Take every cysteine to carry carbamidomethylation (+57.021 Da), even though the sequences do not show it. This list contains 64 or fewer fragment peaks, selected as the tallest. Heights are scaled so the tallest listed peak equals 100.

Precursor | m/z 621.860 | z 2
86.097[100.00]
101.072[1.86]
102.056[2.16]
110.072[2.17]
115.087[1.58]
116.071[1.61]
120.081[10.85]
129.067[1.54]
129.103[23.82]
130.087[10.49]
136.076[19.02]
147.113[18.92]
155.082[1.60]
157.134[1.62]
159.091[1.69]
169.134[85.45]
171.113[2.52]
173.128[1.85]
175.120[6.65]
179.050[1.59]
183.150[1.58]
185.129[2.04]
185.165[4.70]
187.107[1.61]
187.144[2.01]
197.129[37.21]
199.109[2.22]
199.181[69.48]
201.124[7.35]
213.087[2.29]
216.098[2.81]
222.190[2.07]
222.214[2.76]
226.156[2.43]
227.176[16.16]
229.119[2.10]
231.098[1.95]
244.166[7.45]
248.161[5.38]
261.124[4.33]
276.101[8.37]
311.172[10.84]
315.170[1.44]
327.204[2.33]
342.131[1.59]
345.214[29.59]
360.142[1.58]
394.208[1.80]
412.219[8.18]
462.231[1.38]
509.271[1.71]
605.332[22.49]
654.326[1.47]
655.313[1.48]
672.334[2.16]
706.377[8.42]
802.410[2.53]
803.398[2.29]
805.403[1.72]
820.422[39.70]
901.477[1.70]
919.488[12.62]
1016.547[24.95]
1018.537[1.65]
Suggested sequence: LLPVNTPYPTK [confident]
Mods: none
Elemental formula: C59H95N13O16
Bond coverage: 8 of 10
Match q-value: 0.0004
Protein match: Biotin carboxylase (SMACR_09567, A0A8S8ZG96)
Species: Sordaria macrospora
Neutral mass: 1241.705 Da
Specificity: one end was not made by the enzyme
Order taken from the database: P7-Y8
What each peak is: 86.097 -> imm L/I, 129.103 -> y1-H2O, 130.087 -> y1-NH3, 136.076 -> imm Y, 147.113 -> y1, 169.134 -> internal-PV-CO, 171.113 -> internal-TP-CO, 197.129 -> internal-PV, 199.109 -> internal-TP, 199.181 -> a2, 216.098 -> internal-NT, 227.176 -> b2, 248.161 -> y2, 261.124 -> internal-PY, 311.172 -> internal-PVN, 315.170 -> internal-VNT, 327.204 -> y3-H2O, 345.214 -> y3, 412.219 -> internal-PVNT, 509.271 -> internal-PVNTP, 605.332 -> y5, 672.334 -> internal-PVNTPY, 706.377 -> y6, 802.410 -> y7-H2O, 803.398 -> y7-NH3, 820.422 -> y7, 901.477 -> y8-H2O, 919.488 -> y8, 1016.547 -> y9

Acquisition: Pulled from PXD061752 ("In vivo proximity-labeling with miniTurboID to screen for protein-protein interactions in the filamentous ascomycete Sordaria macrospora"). In terms of species, the sample is from Sordaria macrospora. Experimental condition: material: mycelium, biotin affinity-enriched proteins; medium: Biomalt maize medium. The peptides result from digestion with trypsin. Measured on Q Exactive HF. Fragment m/z values are singly charged equivalents where a charge could be assigned, and as recorded otherwise.